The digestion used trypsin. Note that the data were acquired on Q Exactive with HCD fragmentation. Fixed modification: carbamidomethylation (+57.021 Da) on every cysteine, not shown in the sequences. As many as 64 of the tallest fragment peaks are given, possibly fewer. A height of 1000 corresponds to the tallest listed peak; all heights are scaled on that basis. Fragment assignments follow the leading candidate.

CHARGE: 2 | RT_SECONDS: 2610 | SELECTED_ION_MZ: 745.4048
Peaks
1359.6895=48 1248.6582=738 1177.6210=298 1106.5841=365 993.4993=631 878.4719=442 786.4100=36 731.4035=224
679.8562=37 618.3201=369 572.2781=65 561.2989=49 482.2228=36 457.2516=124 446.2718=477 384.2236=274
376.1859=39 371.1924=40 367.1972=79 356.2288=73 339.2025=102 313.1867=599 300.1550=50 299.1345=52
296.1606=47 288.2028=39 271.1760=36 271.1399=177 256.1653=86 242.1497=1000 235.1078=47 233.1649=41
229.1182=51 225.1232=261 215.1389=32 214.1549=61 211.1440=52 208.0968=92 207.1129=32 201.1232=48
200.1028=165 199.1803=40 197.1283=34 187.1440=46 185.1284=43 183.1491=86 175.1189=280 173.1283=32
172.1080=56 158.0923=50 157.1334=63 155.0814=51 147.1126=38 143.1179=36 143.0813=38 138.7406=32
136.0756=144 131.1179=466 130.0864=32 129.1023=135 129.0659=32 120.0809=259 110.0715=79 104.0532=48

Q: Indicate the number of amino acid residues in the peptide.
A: Its length is 14 residues.

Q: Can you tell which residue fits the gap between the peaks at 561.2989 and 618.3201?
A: A difference of 57.0212 is observed; it matches glycine (G), residue mass 57.0215.

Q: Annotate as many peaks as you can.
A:
120.08: imm F
143.08: internal AA
157.13: internal AI-CO
158.09: y1-NH3
172.11: internal QA-CO
175.12: y1
185.13: internal AI
200.10: internal QA
201.12: internal ID-CO
214.15: a2
225.12: b2-NH3
229.12: internal ID
242.15: b2
256.17: internal AAI
271.14: internal QAA
271.18: y2-NH3
288.20: y2
296.16: b3-NH3
300.16: internal AID
313.19: b3
356.23: a4
367.20: b4-NH3
371.19: internal AAID
376.19: internal IDF
384.22: b4
446.27: y4
561.30: y5
618.32: y6
679.86: y13-H2O++
731.40: y7
878.47: y8
993.50: y9
1106.58: y10
1177.62: y11
1248.66: y12
1359.69: y13-NH3

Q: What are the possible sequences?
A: IQAAIDFIGDSAIR
Reliability: very high, 99%

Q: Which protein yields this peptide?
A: Carbamate kinase (ROSINTL182_08148, C7GDZ6), residues 283 to 296 (not unique: other genes encoding it, 1).

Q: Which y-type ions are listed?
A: y1, y2, y4, y5, y6, y7, y8, y9, y10, y11 and y12.

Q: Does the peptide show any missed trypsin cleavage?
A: No, none.

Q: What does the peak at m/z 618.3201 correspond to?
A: That's y6 at m/z 618.3201, in other words the last 6 residues (GDSAIR), charge 1+.